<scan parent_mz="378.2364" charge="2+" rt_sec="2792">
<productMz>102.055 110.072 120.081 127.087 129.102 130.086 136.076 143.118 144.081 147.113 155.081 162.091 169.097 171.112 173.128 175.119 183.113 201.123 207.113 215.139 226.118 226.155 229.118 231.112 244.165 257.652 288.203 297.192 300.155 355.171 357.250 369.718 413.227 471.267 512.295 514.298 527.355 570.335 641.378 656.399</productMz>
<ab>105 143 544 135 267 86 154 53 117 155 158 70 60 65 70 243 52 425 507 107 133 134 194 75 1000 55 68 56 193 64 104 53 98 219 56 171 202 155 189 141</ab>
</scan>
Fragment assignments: 147.113 [y1 +K]; 244.165 [y2 +P]; 357.250 [y3 +I]; 527.355 [y5 +AV]; 656.399 [y6 +Q[Deamidated]]; 229.118 [b2 +VQ[Deamidated]]; 300.155 [b3 +A]; 129.102 [y1-H2O]; 130.086 [y1-NH3]; 226.155 [y2-H2O]; 201.123 [a2]
Proposed sequence: VQ[Deamidated]AVIPK 0.99
Modifications: deamidation on Q2 | Molecular formula: C35H62N8O10 | Precursor error: -0.9 ppm | Intensity explained: 42% | Protein match: Pulmonary surfactant-associated protein B (Sftpb, P50405) | Protein positions: 209-215 | Protein's organism: Mus musculus | Precursor neutral mass: 754.458 Da | Stretches of unproven order: none

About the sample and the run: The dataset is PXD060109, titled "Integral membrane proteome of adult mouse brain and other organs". Biological source: Mus musculus. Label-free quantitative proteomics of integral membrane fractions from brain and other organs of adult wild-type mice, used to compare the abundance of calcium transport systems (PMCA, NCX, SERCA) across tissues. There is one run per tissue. The proteins underwent trypsin digestion.